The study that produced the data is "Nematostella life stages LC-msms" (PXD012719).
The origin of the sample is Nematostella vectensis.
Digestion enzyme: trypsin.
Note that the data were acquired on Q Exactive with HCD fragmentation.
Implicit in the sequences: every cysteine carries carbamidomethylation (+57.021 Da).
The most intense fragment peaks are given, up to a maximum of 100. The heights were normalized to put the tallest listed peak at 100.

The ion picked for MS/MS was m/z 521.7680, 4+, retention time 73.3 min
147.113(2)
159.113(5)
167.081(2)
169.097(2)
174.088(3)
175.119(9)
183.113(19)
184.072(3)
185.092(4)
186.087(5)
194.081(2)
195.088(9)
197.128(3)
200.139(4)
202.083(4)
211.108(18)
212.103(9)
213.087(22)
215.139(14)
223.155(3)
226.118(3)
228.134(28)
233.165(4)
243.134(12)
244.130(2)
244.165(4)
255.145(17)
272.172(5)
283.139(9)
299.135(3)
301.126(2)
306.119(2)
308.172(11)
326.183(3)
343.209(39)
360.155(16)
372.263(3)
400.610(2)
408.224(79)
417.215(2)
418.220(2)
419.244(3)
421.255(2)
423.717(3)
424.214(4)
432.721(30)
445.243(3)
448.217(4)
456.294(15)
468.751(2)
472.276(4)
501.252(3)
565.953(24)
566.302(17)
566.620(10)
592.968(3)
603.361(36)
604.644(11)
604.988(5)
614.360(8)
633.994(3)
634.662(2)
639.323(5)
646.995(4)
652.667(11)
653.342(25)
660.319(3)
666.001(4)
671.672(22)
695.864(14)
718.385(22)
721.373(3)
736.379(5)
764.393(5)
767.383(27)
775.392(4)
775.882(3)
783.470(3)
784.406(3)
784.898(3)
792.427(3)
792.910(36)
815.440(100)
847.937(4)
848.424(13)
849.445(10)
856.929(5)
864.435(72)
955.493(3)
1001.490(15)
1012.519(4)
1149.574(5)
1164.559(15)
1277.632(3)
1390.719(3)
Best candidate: AGGSVQGHLIYHPNSFFPR - 99%
Molecular formula: C96H138N28O25; Calculated monoisotopic mass: 2083.0388 Da; Bonds covered: 18 of 18; Protein: Vitellogenin domain-containing protein (NEMVEDRAFT_v1g84136, A7RK90); Protein positions: 140-158; Taxon: Nematostella vectensis; Neutral mass: 2083.043 Da; Residues whose order the peaks leave open: none
Labelled peaks: 864.435 (y7+); 792.910 (y13++); 432.721 (y7++); 767.383 (y6+); 653.342 (y5+); 671.672 (y18+++); 255.145 (y2-NH3+); 566.302 (y4+); 1164.559 (y9+); 1001.490 (y8+); 695.864 (y11++); 848.424 (y14-NH3++); 308.172 (internal GHL); 604.644 (y15+++); 652.667 (y17+++); 175.119 (y1+); 856.929 (y14++); 272.172 (y2+); 764.393 (y12++); 186.087 (b3+); 639.323 (y10++); 202.083 (internal GGS); 847.937 (y14-H2O++); 424.214 (y7-NH3++); 184.072 (internal GGS-H2O); 419.244 (y3+); 784.406 (y13-NH3++); 226.118 (internal GSV-H2O); 1277.632 (y10+); 1390.719 (y11+); 501.252 (y8++); 299.135 (internal PNS); 423.717 (y7-H2O++); 421.255 (internal GHLI); 244.130 (internal GSV)